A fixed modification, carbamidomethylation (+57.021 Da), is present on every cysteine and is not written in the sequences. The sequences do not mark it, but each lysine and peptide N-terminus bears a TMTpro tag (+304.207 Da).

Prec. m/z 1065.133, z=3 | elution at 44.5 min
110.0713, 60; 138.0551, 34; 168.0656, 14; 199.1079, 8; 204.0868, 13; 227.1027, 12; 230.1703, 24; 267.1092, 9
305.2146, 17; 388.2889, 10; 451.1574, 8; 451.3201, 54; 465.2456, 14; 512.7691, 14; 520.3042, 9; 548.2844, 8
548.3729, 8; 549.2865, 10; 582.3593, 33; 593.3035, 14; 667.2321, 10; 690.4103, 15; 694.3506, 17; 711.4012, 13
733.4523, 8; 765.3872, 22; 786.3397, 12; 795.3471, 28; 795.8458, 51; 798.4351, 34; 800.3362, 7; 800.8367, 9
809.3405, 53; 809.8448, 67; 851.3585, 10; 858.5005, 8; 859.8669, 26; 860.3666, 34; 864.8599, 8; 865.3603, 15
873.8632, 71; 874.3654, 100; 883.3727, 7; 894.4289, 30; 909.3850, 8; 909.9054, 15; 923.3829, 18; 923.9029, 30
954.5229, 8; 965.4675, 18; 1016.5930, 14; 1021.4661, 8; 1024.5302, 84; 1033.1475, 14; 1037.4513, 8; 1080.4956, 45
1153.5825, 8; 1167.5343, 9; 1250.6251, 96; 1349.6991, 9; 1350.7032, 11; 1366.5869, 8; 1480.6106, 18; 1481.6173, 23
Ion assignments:
y(1) +K	451.3201
y(2) +M	582.3593
y(3) +E	711.4012
y(4) +S	798.4351
y(6) +PE	1024.5302
y(6)++	512.7691
y(7) +E	1153.5825
y(8) +P	1250.6251
y(9) +V	1349.6991
b(1) +C	465.2456
b(2) +Q	593.3035
b(3) +T	694.3506
b(4) +A	765.3872
b(5) +E	894.4289
b(6) +A	965.4675
b(7) +D	1080.4956
b(8) +S	1167.5343
b(11)-H3PO4	1480.6106
b(12)-H3PO4++	809.3405
b(13)-H3PO4++	873.8632
PE-CO internal	199.1079
PE internal	227.1027
HE internal	267.1092
H immonium	110.0713
tag ion	305.2146
b(12)-H3PO4++ isotope	809.8448
b(13)-H3PO4++ isotope	874.3654
y(9) isotope	1350.7032
b(11)-H3PO4 isotope	1481.6173
Shortlist:
- CQTAEADSES(+79.97)DHEVPEPESEMK | 90%
- CQTAEADS(+79.97)ESDHEVPEPESEMK | 10%
Modifications: phosphorylation on S10; Formula: C115[13C]14H204N29[15N]4O54PS2; Bonds covered: 16 of 21; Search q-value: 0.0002; Measured neutral mass: 3192.377 Da

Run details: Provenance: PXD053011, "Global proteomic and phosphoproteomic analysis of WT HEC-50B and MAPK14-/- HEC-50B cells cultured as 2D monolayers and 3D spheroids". This one is from Homo sapiens. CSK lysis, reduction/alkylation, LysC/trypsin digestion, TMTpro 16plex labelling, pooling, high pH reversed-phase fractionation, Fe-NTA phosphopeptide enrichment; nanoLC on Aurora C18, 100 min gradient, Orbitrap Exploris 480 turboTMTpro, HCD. Sample details: strain: HEC-50B; material: cells; time: 12 days culture; extract: phosphopeptides (Fe-NTA enrichment); mixed conditions: wild type and MAPK14 knockout, 2D monolayer and 3D spheroid; fraction: 3. Enzymatic digestion was performed using trypsin. Peptides were fragmented with HCD and the spectra were recorded on Orbitrap Exploris 480.